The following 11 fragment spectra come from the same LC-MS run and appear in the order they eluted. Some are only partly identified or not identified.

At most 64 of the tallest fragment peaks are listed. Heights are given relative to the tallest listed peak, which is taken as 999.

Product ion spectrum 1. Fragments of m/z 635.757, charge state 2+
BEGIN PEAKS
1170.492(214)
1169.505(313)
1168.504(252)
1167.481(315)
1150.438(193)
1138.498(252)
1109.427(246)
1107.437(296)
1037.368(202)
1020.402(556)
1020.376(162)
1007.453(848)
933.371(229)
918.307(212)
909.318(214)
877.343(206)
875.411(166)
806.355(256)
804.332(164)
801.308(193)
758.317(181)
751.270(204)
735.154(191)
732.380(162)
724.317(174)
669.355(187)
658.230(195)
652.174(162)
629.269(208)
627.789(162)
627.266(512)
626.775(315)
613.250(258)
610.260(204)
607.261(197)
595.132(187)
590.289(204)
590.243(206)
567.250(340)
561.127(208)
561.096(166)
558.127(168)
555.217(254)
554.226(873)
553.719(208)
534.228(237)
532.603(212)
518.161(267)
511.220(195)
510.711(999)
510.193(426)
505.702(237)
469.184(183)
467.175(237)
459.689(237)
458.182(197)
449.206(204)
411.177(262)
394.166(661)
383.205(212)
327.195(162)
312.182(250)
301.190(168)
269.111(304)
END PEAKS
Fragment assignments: [(804.332, "y6"), (510.711, "y8^2 +SE"), (1107.437, "y9 +S"), (554.226, "y9^2"), (467.175, "b4"), (877.343, "b7 +C[Carbamidomethyl]HL"), (1037.368, "b8 +C[Carbamidomethyl]"), (394.166, "y6-NH3^2"), (411.177, "internal-C[Carbamidomethyl]HL")]
Rank 1: YSSEC[Carbamidomethyl]HLC[Carbamidomethyl]SK [99%]
Bonds covered: 5 of 9; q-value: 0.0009; Precursor neutral mass: 1269.499 Da; Peptide ends: one end was not made by the enzyme

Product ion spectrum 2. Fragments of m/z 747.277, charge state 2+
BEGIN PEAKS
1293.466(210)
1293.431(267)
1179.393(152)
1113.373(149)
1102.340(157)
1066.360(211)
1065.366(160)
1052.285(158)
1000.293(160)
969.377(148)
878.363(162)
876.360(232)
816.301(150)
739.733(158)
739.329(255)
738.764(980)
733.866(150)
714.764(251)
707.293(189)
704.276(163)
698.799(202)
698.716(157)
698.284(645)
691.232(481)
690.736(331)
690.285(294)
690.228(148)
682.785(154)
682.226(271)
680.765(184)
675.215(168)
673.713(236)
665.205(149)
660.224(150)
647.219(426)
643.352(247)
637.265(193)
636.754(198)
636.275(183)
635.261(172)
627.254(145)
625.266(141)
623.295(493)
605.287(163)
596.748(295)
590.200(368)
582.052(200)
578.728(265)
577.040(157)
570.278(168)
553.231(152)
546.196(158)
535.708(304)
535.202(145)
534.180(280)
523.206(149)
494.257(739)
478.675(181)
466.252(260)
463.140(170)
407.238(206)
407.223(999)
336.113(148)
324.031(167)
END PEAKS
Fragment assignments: [(407.223, "y3 +PYK"), (494.257, "y4 +S"), (623.295, "y5 +E"), (1179.393, "y9"), (590.200, "y9^2"), (1293.431, "y10 +N"), (647.219, "y10^2"), (690.736, "y11^2 +S"), (1000.293, "b8"), (605.287, "y5-H2O"), (682.226, "y11-NH3^2"), (698.284, "precursor-H3PO4^2"), (738.764, "precursor-NH3^2"), (691.232, "y11^2 M+1")]
Rank 1: LSNNC[Carbamidomethyl]S[Phospho]DESPYK [98%]
Bonds covered: 6 of 11; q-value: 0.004; Precursor neutral mass: 1492.539 Da

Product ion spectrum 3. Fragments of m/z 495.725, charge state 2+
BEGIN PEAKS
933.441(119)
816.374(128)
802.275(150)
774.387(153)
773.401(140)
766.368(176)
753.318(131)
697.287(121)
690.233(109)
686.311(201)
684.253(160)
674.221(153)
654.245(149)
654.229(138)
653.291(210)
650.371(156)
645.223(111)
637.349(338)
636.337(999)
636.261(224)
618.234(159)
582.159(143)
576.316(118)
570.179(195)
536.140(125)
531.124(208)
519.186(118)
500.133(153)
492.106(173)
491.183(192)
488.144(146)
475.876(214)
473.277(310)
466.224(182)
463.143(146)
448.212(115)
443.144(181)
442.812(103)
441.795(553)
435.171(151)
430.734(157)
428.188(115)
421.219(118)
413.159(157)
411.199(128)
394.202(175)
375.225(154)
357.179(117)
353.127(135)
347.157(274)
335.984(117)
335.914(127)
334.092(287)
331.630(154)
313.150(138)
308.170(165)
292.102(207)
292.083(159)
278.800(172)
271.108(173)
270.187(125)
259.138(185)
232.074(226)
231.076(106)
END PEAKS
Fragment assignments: [(473.277, "y5"), (636.337, "y6 +Y"), (773.401, "y7 +H"), (933.441, "y8 +C[Carbamidomethyl]")]
Rank 1: GC[Carbamidomethyl]HYVGAAR [70%]
Precursor neutral mass: 989.435 Da

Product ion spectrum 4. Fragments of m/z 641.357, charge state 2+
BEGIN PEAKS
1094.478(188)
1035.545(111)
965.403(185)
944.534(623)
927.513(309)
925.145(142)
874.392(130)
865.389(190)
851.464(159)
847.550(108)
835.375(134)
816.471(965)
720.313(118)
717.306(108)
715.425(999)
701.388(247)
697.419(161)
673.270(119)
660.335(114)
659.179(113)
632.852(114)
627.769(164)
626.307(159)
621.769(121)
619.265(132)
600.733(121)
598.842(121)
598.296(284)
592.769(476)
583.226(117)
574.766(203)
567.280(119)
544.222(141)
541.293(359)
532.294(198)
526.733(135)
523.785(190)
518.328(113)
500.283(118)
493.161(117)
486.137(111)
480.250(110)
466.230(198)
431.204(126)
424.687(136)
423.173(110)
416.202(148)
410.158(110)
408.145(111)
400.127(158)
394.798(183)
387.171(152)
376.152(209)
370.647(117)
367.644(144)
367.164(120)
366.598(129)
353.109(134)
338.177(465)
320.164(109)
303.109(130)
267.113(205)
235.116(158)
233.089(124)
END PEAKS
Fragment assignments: [(715.425, "y7"), (816.471, "y8 +T"), (944.534, "y9 +Q"), (541.293, "y10^2 +H"), (338.177, "b3 +SLH"), (466.230, "b4 +Q"), (567.280, "b5 +T"), (697.419, "y7-H2O"), (532.294, "y10-H2O^2"), (320.164, "b3-H2O"), (480.250, "internal-LHQT")]
Rank 1: SLHQTPTLGSLK [85%]
Bonds covered: 4 of 11; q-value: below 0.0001; Precursor neutral mass: 1280.699 Da; Peptide ends: one end was not made by the enzyme

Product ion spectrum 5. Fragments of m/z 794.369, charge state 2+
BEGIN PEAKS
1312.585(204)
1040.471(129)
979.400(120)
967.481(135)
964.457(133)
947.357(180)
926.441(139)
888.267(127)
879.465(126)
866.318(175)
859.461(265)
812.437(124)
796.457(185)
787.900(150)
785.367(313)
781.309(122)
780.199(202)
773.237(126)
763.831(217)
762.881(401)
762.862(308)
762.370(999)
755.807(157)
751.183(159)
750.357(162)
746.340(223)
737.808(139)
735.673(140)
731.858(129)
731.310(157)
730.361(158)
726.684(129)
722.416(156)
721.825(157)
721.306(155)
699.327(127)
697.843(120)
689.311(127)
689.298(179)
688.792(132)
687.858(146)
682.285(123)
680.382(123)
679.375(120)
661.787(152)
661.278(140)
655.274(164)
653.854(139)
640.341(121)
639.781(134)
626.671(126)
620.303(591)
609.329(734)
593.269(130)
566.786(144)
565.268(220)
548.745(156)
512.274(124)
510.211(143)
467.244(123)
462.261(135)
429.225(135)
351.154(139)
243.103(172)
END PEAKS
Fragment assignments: [(512.274, "y4"), (609.329, "y5 +P"), (722.416, "y6 +I"), (859.461, "y7 +H"), (866.318, "b6"), (979.400, "b7 +I"), (1312.585, "b10 +PHV"), (721.306, "b11^2 +E"), (762.370, "precursor-CH4SO^2"), (785.367, "precursor-H2O^2")]
Rank 1: YWTM[Oxidation]MHIPHVEK [45%] or YWTMM[Oxidation]HIPHVEK [20%]
Precursor neutral mass: 1586.723 Da

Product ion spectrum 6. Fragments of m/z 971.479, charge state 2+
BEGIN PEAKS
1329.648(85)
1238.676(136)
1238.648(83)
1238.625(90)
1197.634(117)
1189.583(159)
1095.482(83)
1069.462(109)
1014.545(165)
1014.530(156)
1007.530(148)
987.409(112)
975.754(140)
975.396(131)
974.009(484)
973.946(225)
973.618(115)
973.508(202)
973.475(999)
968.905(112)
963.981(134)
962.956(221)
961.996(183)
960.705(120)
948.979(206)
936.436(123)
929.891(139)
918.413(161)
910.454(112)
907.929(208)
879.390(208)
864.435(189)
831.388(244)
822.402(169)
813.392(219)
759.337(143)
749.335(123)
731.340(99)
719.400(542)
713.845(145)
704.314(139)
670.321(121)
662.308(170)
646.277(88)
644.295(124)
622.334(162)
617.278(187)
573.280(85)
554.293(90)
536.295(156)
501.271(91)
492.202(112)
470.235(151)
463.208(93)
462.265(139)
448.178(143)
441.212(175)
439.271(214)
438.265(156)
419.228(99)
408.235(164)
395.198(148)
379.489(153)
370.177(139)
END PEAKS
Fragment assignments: [(438.265, "y4"), (719.400, "y7 +PPS"), (1007.530, "y9 +C[Carbamidomethyl]K"), (662.308, "b6"), (749.335, "b7 +S"), (1095.482, "b10 +VSC[Carbamidomethyl]"), (813.392, "y15-NH3^2"), (644.295, "b6-H2O"), (731.340, "b7-H2O"), (831.388, "b8-NH3"), (918.413, "b9-NH3"), (962.956, "precursor-NH3^2")]
Rank 1: GIENFTSVSC[Carbamidomethyl]KPPSPPPK [80%]
Precursor neutral mass: 1940.943 Da

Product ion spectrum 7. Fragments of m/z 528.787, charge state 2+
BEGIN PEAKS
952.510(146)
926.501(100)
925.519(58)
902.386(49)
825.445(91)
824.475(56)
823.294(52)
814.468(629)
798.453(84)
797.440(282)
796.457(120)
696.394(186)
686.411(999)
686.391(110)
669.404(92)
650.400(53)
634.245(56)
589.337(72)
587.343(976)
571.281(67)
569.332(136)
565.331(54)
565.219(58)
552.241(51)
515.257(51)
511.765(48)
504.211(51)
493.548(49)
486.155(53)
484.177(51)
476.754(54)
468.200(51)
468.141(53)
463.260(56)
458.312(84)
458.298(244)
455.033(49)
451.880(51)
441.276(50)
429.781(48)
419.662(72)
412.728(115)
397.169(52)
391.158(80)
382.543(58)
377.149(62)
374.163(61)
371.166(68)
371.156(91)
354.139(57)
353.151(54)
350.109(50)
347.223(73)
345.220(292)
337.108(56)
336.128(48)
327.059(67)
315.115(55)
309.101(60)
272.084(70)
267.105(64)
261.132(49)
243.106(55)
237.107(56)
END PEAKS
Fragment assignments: [(345.220, "y3 +LGR"), (458.298, "y4 +I"), (587.343, "y5 +E"), (686.411, "y6 +V"), (814.468, "y7 +Q"), (243.106, "b2 +NQ"), (371.166, "b3 +Q"), (825.445, "b7"), (441.276, "y4-NH3"), (569.332, "y5-H2O"), (796.457, "y7-H2O"), (797.440, "y7-NH3"), (353.151, "b3-H2O"), (354.139, "b3-NH3")]
Rank 1: NQQVEILGR [99%]
Bonds covered: 6 of 8; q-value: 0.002; Precursor neutral mass: 1055.559 Da; Peptide ends: one end was not made by the enzyme

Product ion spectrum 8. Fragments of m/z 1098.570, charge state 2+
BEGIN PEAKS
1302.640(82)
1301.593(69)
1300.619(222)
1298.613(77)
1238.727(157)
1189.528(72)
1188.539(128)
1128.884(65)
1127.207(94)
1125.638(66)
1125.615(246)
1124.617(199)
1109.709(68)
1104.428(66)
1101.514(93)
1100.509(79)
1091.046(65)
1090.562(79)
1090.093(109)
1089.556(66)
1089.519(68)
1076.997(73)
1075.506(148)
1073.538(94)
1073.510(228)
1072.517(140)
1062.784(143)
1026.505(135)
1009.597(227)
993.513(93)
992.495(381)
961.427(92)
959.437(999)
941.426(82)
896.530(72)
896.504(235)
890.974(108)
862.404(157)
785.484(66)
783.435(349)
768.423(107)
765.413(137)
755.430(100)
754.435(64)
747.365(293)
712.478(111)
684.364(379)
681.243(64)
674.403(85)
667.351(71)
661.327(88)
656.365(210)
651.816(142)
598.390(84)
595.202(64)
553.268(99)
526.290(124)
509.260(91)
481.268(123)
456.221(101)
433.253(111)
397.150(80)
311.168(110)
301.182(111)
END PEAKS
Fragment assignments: [(747.365, "y8"), (862.404, "y9 +N[Deamidated]"), (959.437, "y10 +P"), (1072.517, "y11 +L"), (1300.619, "y13 +LD"), (992.495, "y21^2"), (526.290, "b6"), (684.364, "b8 +SA"), (783.435, "b9 +V"), (896.530, "b10 +L"), (1009.597, "b11 +L"), (1124.617, "b12 +D"), (941.426, "y10-H2O"), (890.974, "y19-H2O^2"), (509.260, "b6-NH3"), (667.351, "b8-NH3"), (765.413, "b9-H2O"), (656.365, "a8"), (1089.556, "precursor-H2O^2"), (1125.615, "b12 M+1")]
Rank 1: LVGQGASAVLLDLPN[Deamidated]SGGEAQAK [85%]
Bonds covered: 10 of 22; Precursor neutral mass: 2195.125 Da

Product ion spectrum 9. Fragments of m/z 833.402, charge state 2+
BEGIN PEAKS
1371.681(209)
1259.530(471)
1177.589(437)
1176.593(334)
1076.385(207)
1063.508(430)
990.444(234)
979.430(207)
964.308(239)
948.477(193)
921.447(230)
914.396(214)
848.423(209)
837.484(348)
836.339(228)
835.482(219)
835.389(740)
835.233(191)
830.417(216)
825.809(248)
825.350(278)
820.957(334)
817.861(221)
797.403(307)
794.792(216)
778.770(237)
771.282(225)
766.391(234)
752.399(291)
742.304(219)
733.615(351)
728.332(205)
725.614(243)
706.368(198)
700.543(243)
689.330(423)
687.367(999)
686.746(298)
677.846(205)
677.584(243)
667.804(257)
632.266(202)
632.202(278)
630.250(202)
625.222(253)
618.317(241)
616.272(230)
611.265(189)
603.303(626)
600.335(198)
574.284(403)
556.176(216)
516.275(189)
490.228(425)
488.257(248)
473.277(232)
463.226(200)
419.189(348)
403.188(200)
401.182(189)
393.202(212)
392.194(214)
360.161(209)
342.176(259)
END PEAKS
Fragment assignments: [(574.284, "y5"), (687.367, "y6 +L"), (948.477, "y8 +NF"), (1063.508, "y9 +D"), (1176.593, "y10 +I"), (419.189, "b4"), (490.228, "b5 +A"), (603.303, "b6 +I"), (979.430, "b9 +DNF"), (689.330, "y12-NH3^2"), (401.182, "b4-H2O"), (516.275, "internal-PSFAI"), (1177.589, "y10 M+1")]
Rank 1: SPSFAIDNFLSNPTR [80%]
Precursor neutral mass: 1664.789 Da

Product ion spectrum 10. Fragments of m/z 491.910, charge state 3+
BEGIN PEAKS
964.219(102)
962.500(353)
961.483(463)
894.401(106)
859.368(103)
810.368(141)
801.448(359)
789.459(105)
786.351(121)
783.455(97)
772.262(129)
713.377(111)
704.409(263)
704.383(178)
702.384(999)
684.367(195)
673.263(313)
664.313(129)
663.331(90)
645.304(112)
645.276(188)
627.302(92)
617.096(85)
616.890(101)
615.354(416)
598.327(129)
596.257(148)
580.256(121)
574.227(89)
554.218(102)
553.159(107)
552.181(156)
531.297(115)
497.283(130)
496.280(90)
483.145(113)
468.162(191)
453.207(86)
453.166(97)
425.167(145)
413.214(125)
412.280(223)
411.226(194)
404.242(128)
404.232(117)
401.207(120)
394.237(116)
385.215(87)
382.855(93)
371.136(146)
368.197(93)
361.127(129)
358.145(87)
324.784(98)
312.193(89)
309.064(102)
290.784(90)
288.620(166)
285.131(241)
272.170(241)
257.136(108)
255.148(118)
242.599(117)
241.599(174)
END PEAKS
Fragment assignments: [(272.170, "y2 +PR"), (615.354, "y5 +FT[Dehydrated]L"), (702.384, "y6 +S"), (801.448, "y7 +V"), (961.483, "y8 +C[Carbamidomethyl]"), (673.263, "b5"), (859.368, "b7 +VS"), (598.327, "y5-NH3"), (645.276, "a5")]
Rank 1: DLFHC[Carbamidomethyl]VSFT[Dehydrated]LPR [40%]
Precursor neutral mass: 1472.708 Da

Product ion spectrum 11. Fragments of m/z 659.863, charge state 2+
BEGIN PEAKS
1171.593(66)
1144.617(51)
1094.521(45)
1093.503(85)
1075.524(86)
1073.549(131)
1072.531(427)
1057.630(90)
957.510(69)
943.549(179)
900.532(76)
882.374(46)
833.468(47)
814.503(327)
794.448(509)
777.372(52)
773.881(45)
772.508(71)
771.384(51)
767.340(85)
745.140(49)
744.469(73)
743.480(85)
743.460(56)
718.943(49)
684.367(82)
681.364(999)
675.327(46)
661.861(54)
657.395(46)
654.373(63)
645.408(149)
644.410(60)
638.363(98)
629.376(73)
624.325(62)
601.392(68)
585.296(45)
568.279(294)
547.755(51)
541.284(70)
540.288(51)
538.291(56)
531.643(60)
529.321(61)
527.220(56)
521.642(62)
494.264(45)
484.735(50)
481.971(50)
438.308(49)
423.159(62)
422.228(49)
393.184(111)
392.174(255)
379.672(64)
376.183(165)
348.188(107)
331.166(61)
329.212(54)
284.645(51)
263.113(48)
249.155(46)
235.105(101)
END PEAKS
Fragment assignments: [(644.410, "y5"), (743.480, "y6 +V"), (814.503, "y7 +A"), (943.549, "y8 +E"), (376.183, "b3 +DFL"), (675.327, "b6 +EAV"), (235.105, "a2"), (348.188, "a3")]
Rank 1: DFLEAVNK[Carbamyl]VIK [30%] or DFLEAVNKVIK[Carbamyl] [10%]
Precursor neutral mass: 1317.711 Da

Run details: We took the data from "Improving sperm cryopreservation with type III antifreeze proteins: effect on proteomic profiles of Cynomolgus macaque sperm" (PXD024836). The sample: organism: Macaca fascicularis; material: sperm. Protease for the digest: trypsin. MS used: timsTOF Pro.